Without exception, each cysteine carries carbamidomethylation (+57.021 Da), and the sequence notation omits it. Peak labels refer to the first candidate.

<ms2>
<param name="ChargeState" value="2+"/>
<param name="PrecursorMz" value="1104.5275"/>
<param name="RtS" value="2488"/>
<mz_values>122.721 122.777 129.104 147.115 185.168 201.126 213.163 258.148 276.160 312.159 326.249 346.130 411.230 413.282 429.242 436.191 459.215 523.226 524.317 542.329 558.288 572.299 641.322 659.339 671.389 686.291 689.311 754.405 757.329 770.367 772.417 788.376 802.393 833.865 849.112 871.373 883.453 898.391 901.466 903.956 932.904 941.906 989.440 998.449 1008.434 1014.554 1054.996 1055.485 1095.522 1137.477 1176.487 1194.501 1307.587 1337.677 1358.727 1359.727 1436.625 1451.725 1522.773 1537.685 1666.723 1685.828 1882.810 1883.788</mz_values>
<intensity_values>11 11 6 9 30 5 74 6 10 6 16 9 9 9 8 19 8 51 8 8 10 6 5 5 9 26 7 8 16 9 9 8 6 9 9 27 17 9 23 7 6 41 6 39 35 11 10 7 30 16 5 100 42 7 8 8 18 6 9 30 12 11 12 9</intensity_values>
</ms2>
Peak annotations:
m/z 147.115: y1+ +K
m/z 276.160: y2+ +E
m/z 436.191: y3+ +C
m/z 523.226: y4+ +S
m/z 686.291: y5+ +Y
m/z 757.329: y6+ +A
m/z 871.373: y7+ +N
m/z 1008.434: y8+ +H
m/z 1137.477: y9+ +E
m/z 1194.501: y10+ +G
m/z 1307.587: y11+ +I
m/z 1436.625: y12+ +E
m/z 1537.685: y13+ +T
m/z 1666.723: y14+ +E
m/z 833.865: y14++
m/z 898.391: y15++ +E
m/z 1882.810: y16+ +S
m/z 941.906: y16++
m/z 998.449: y17++ +I
m/z 1054.996: y18++ +L
m/z 213.163: b2+ +VL
m/z 326.249: b3+ +I
m/z 413.282: b4+ +S
m/z 542.329: b5+ +E
m/z 772.417: b7+ +ET
m/z 901.466: b8+ +E
m/z 1014.554: b9+ +I
m/z 1337.677: b12+ +GEH
m/z 1451.725: b13+ +N
m/z 1522.773: b14+ +A
m/z 1685.828: b15+ +Y
m/z 129.104: y1-H2O+
m/z 258.148: y2-H2O+
m/z 1176.487: y10-H2O+
m/z 932.904: y16-H2O++
m/z 989.440: y17-H2O++
m/z 524.317: b5-H2O+
m/z 754.405: b7-H2O+
m/z 883.453: b8-H2O+
m/z 185.168: a2+
m/z 1095.522: parent-H2O++
m/z 201.126: internal-IS
m/z 346.130: internal-SEE
m/z 459.215: internal-ISEE
Candidate: VLISEETEIGEHNAYSCEK - 99%
Mods: only the fixed ones
Calculated mass: 2207.0052 Da
Mass error: +15.9 ppm
Share of listed intensity explained: 85%
Bonds covered: 18 of 18
Protein's organism: Brochothrix thermosphacta
Observed mass: 2207.040 Da
Order not fixed by the main ion series: none

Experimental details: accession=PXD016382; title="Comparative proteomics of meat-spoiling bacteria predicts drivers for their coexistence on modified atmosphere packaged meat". The sample: material: bacterial cells; medium: meat simulation medium; time: exponential growth phase. Digestion enzyme: trypsin. The spectra come from Q Exactive HF-X, and fragmentation was by HCD.